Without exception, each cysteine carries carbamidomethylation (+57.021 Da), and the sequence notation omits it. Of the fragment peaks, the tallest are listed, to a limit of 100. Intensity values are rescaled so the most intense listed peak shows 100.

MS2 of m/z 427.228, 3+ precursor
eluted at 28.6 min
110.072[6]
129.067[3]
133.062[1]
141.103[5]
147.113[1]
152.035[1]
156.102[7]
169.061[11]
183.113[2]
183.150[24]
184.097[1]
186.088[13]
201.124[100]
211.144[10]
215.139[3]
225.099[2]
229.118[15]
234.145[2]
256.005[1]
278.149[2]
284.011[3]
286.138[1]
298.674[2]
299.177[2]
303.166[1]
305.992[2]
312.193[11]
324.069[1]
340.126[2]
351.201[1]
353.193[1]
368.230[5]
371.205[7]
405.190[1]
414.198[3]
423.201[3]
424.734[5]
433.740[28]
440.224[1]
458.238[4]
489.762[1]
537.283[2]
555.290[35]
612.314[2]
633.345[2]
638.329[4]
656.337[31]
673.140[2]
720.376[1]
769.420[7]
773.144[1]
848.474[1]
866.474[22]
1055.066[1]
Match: DIGQPITPSHSK
Match probability: 0.99
PTMs: none | Calculated mass: 1278.6568 Da | Matched intensity: 84% | Protein: Z-DNA-binding protein 1 (ZBP1, Q9H171) | Organism: Homo sapiens | Measured neutral mass: 1278.662 Da
Explained peaks:
* 110.072 = imm(H)
* 147.113 = y1
* 183.150 = internal PI-CO
* 186.088 = internal GQ
* 201.124 = a2
* 211.144 = internal PI
* 215.139 = internal IT
* 225.099 = internal SH
* 229.118 = b2
* 234.145 = y2
* 278.149 = y5++
* 286.138 = b3
* 312.193 = internal PIT
* 353.193 = y3-H2O
* 371.205 = y3
* 414.198 = b4
* 423.201 = internal TPSH
* 424.734 = y8-H2O++
* 433.740 = y8++
* 440.224 = y4-H2O
* 458.238 = y4
* 537.283 = y5-H2O
* 555.290 = y5
* 638.329 = y6-H2O
* 656.337 = y6
* 769.420 = y7
* 866.474 = y8

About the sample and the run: The sample is from Homo sapiens. Peptides were produced with trypsin as the protease. Acquired with HCD fragmentation.